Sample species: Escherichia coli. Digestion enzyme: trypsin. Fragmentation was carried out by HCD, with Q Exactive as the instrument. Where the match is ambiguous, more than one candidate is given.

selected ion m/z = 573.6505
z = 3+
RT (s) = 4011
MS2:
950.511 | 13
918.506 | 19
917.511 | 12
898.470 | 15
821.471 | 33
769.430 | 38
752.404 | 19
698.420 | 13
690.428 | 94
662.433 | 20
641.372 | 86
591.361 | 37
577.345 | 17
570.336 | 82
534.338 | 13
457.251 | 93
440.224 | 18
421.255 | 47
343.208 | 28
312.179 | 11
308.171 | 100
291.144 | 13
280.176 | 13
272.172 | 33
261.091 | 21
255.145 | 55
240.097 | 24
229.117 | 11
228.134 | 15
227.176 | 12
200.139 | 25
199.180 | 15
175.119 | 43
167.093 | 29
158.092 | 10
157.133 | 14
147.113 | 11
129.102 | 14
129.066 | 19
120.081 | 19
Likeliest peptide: (cam)-LHILGVMEQAINAPR 60% / LH(cam)ILGVMEQAINAPR 10%
The peaks do not settle the modification site.
Assigned peaks (top candidate): 158.092 is y1-17; 175.119 is y1; 199.180 is internal IL-28; 200.139 is internal IN-28; 227.176 is internal IL; 228.134 is internal IN; 255.145 is y2-17; 261.091 is internal ME; 272.172 is y2; 280.176 is a2; 308.171 is b2; 343.208 is y3; 421.255 is b3; 440.224 is y4-17; 457.251 is y4; 534.338 is b4; 570.336 is y5; 591.361 is b5; 641.372 is y6; 662.433 is a6; 690.428 is b6; 752.404 is y7-17; 769.430 is y7; 821.471 is b7; 898.470 is y8; 950.511 is b8